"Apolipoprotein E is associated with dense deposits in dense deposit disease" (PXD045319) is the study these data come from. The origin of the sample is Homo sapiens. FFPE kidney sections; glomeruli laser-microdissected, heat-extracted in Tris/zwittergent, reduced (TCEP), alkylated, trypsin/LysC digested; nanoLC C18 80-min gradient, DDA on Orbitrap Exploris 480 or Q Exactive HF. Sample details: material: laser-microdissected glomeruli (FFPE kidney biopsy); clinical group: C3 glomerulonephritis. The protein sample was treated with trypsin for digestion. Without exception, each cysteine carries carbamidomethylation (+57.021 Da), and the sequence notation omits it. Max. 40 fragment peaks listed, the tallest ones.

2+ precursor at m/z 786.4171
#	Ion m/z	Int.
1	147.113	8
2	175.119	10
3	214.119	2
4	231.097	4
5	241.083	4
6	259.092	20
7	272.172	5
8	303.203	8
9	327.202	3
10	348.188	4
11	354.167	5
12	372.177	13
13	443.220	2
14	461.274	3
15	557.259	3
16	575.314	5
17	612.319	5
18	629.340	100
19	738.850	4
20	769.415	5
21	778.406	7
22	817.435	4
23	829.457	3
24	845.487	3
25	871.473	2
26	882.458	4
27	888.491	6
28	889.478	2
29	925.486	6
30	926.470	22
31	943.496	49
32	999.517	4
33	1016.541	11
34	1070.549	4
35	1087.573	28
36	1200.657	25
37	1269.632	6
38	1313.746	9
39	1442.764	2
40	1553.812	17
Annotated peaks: 147.113 y1; 817.435 y6; 888.491 y7; 1016.541 y8; 1087.573 y9; 1200.657 y10; 1313.746 y11; 1442.764 y12; 259.092 b2; 372.177 b3; 999.517 y8-NH3; 1070.549 y9-NH3; 241.083 b2-H2O; 354.167 b3-H2O; 231.097 a2
Peptide: EEILAQAKENEK(ac)K [0.50]; alternatively EEILAQAK(ac)ENEKK [0.35]